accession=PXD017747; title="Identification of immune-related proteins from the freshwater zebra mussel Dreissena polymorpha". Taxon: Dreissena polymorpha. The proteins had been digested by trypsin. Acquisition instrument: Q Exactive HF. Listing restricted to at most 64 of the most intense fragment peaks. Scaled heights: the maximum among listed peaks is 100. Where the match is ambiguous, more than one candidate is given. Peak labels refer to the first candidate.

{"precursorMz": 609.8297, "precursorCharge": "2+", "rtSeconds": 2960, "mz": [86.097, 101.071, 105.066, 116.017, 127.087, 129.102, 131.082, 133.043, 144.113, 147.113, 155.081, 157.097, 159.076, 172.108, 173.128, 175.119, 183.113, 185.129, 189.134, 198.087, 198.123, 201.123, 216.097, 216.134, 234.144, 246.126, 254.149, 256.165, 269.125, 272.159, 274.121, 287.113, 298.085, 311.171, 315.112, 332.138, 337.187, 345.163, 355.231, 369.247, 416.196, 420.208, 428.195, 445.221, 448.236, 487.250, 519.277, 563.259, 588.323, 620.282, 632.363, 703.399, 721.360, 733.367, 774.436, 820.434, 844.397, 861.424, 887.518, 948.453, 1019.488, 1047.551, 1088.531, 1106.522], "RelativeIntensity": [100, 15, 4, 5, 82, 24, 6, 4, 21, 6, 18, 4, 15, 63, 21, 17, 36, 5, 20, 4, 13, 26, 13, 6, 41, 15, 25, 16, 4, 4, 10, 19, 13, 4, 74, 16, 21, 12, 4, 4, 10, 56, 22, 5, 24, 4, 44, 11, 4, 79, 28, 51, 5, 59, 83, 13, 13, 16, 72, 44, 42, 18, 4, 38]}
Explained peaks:
- 147.113: y1
- 234.144: y2
- 420.208: y4
- 519.277: y5
- 632.363: y6
- 703.399: y7
- 774.436: y8
- 887.518: y9
- 1047.551: y10
- 332.138: b2
- 445.221: b3
- 129.102: y1-H2O
- 216.134: y2-H2O
- 315.112: b2-NH3
- 428.195: b3-NH3
- 144.113: a1
- 157.097: int. VG
- 185.129: int. LA
- 246.126: int. C(cam)L-CO
- 256.165: int. LAA
- 274.121: int. C(cam)L
- 355.231: int. AAIV
- 369.247: int. LAAI
- 416.196: int. C(cam)LAA
- 86.097: imm L/I
- 133.043: imm C(cam)
Best candidate: K(carb)C(cam)LAAIVGESK
Conf.: 85%
Chemical formula: C51H91N15O17S
Theoretical neutral mass: 1217.6438 Da
Error: +0.9 ppm
Share of listed intensity explained: 48%
Backbone bonds with an ion: 9 of 10
Measured neutral mass: 1217.645 Da
Residues whose order the peaks leave open: G8-E9